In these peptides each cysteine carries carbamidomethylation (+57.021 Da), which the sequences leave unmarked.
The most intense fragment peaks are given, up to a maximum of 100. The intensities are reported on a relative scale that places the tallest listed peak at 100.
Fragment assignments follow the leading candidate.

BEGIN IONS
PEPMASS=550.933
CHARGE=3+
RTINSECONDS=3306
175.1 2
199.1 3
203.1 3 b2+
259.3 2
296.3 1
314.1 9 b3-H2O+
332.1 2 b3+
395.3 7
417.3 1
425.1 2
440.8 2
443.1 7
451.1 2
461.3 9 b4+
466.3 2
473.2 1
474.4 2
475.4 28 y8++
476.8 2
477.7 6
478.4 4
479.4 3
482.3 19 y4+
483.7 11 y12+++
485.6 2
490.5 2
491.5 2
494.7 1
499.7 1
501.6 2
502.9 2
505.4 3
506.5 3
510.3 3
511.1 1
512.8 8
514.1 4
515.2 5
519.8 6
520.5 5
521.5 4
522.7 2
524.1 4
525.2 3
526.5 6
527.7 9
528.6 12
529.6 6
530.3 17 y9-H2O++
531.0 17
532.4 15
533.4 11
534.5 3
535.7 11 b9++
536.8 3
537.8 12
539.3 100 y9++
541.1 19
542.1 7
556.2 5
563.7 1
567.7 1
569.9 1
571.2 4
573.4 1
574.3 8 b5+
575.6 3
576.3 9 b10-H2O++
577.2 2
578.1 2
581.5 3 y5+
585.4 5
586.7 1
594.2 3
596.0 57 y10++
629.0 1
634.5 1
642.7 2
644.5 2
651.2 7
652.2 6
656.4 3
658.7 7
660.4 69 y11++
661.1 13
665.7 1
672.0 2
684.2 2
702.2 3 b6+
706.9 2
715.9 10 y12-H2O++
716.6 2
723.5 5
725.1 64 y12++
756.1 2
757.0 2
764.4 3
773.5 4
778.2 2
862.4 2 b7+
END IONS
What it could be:
#1 DSEEIQCHAVSTLR(+6) | 0.99
Molecular formula: C60[13C]6H109N21O26S | Share of listed intensity explained: 57% | Bond coverage: 8 of 13 | Organism: Saccharomyces cerevisiae | Precursor neutral mass: 1649.777 Da

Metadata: Taxonomy: Saccharomyces cerevisiae. The study seeks yeast proteins whose older copies are preferentially retained by mother cells at division, which may contribute to replicative aging. Virgin G1 cells were grown through one synchronized cycle while newly synthesized proteins were labelled with stable-isotope amino acids; mother and daughter cells were then separated and their proteomes analysed in three datasets, each fractionated. Experimental condition: run type: fraction series; material: mother cells; time: one synchronized cell cycle from virgin G1 cells; fraction: 5. Digestion: trypsin. Run on LTQ Orbitrap. Low-resolution MS/MS; allow 0.5 m/z on fragment masses.